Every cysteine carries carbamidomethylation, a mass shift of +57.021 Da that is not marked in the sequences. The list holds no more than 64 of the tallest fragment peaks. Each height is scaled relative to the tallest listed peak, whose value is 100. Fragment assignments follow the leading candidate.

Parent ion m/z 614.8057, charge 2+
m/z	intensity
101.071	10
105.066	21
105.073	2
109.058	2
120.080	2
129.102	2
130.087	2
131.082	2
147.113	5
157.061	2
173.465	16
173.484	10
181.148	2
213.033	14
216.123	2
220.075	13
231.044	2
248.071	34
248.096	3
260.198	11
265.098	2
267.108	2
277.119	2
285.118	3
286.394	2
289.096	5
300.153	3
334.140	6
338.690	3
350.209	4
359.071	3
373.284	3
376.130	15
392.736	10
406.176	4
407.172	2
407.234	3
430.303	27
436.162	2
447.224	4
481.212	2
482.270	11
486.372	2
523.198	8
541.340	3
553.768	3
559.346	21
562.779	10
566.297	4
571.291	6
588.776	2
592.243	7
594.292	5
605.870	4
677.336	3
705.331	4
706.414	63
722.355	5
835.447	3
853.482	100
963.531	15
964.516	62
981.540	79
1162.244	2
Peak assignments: 101.071 immonium Q, 120.080 immonium F, 129.102 y1-H2O, 130.087 y1-NH3, 147.113 y1, 220.075 a2, 248.071 b2, 260.198 y2, 277.119 internal FE, 289.096 internal CQ, 334.140 internal FEG, 373.284 y3, 376.130 b3, 430.303 y4, 447.224 internal FEGL, 481.212 internal FFEG, 482.270 y8-H2O++, 523.198 b4, 541.340 y5-H2O, 559.346 y5, 562.779 y9-NH3++, 571.291 y9++, 706.414 y6, 853.482 y7, 963.531 y8-H2O, 964.516 y8-NH3, 981.540 y8
Rank 1: SCQFFEGLLK 99%
Modified residues: only the fixed ones
Monoisotopic mass: 1227.5958 Da
Error: +0.9 ppm
Matched intensity: 76%
Species: Schizosaccharomyces japonicus
Residues whose order the peaks leave open: none

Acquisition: The sample was taken from Schizosaccharomyces japonicus. Sample conditions: material: vegetative cells; genotype: parental strain (untagged); treatment: no bait (parental control); extract: streptavidin enrichment of biotinylated proteins. Cleaved with trypsin. Fragmentation was carried out by HCD, with Orbitrap Fusion as the instrument.